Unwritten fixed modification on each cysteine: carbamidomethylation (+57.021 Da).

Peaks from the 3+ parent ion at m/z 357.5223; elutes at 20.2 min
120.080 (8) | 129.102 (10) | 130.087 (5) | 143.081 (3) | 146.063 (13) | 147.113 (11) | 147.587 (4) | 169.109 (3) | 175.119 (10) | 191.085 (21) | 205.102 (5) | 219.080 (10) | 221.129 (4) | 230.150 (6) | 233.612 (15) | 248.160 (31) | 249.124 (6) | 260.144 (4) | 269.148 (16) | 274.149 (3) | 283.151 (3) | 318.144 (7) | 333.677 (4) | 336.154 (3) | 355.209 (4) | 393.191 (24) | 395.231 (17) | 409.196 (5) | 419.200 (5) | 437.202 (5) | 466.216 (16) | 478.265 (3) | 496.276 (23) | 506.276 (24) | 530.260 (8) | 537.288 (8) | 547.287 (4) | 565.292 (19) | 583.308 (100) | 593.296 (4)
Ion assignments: 175.119 is y1 +R, 393.191 is y3 +SM, 506.276 is y4 +L, 147.587 is b2++ +RH, 409.196 is b3 +D, 205.102 is b3++, 466.216 is b4 +G, 233.612 is b4++, 565.292 is b5 +V, 537.288 is a5
ID: RHDGVLSMR - near certain, 99%
Modified residues: none | Molecular formula: C43H75N17O13S | Theoretical neutral mass: 1069.5451 Da | Error: -0.0 ppm | Matched intensity: 27% | Backbone bonds with an ion: 6 of 8 | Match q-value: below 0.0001 | Taxon: Dicentrarchus labrax | Measured neutral mass: 1069.545 Da

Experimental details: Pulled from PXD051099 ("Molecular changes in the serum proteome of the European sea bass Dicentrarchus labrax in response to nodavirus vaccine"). Organism(s): Dicentrarchus labrax. Recorded for this sample: material: blood serum. The proteins had been digested by trypsin. Mass spectrometer used: Orbitrap Exploris 480.